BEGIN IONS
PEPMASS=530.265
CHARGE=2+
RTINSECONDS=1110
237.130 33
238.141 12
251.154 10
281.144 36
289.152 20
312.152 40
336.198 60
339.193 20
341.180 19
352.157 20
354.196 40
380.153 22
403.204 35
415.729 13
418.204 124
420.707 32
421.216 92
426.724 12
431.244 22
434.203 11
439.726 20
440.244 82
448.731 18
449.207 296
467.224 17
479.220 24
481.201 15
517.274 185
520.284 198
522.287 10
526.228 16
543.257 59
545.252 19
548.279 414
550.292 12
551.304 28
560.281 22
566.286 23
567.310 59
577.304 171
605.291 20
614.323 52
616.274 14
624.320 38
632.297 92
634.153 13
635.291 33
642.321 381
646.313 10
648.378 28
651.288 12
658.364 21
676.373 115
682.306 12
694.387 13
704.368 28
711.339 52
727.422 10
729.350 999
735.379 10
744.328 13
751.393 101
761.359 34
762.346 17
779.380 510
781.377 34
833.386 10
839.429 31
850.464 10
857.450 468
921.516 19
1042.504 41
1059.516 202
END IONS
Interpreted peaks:
int VH 237.13
y(2) 281.14
int PDV 312.15
int VHV 336.20
int KPD 341.18
int DVH 352.16
y(3) 418.20
y(7)-NH3^2+ 420.71
b(8)^2+ 439.73
int VKPD 440.24
int PDVH 449.21
y(4) 517.27
b(5)-NH3 526.23
b(5) 543.26
int PDVHV 548.28
a(6) 614.32
y(5) 632.30
b(6) 642.32
y(6)-H2O 711.34
y(6) 729.35
a(7) 751.39
b(7)-NH3 762.35
b(7) 779.38
y(7)-H2O 839.43
y(7) 857.45
prec 1059.52
Shortlist: {"CVKPDVHVY": "near certain"}
PTMs: none | Molecular formula: C48H74N12O13S | Monoisotopic mass: 1058.5219 Da | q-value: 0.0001 | Protein match: Adaptin ear-binding coat-associated protein 2 (NECAP2, Q9NVZ3) | Organism: Homo sapiens | Observed mass: 1058.515 Da | Order taken from the database: C1-V2

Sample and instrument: This sample is of Homo sapiens origin. Sample details: material: pleural effusion cells; clinical group: epithelioid malignant pleural mesothelioma; extract: HLA class I peptides (W6/32 immunoprecipitation). The peptides under study were measured in the absence of a protease digestion step. Measurements were performed with Bruker Daltonics timsTOF series as the instrument.